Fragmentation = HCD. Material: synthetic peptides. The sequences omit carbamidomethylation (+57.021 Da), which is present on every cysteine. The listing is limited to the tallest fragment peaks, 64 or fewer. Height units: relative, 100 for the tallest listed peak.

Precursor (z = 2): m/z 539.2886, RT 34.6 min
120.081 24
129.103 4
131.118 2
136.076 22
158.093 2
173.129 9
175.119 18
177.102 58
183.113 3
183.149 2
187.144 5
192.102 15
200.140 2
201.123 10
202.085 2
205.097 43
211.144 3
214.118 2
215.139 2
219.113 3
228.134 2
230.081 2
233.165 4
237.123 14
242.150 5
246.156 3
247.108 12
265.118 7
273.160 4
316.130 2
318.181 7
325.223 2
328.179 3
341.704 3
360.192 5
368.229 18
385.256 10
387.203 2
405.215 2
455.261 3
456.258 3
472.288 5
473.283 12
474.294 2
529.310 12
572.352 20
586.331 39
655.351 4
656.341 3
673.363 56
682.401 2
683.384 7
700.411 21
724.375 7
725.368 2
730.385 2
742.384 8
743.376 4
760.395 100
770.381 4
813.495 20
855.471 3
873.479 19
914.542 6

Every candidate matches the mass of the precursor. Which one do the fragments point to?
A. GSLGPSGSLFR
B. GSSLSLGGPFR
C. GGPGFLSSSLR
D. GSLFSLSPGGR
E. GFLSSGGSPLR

E, peptide GFLSSGGSPLR. Number of matched b and y ions: 1 for A, 1 for B, 1 for C, 5 for D and 11 for E.

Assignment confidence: secure, 99%
Peak labels: 120.081 is immonium F, 158.093 is y1-NH3, 173.129 is int(LS-CO), 175.119 is y1, 177.102 is a2, 183.113 is int(LS-H2O), 183.149 is int(PL-CO), 201.123 is int(LS), 205.097 is b2, 211.144 is int(PL), 318.181 is b3, 328.179 is y7-H2O++, 368.229 is y3-NH3, 385.256 is y3, 387.203 is b4-H2O, 405.215 is b4, 455.261 is y4-NH3, 472.288 is y4, 529.310 is y5, 586.331 is y6, 655.351 is y7-H2O, 656.341 is y7-NH3, 673.363 is y7, 742.384 is y8-H2O, 743.376 is y8-NH3, 760.395 is y8, 855.471 is y9-H2O, 873.479 is y9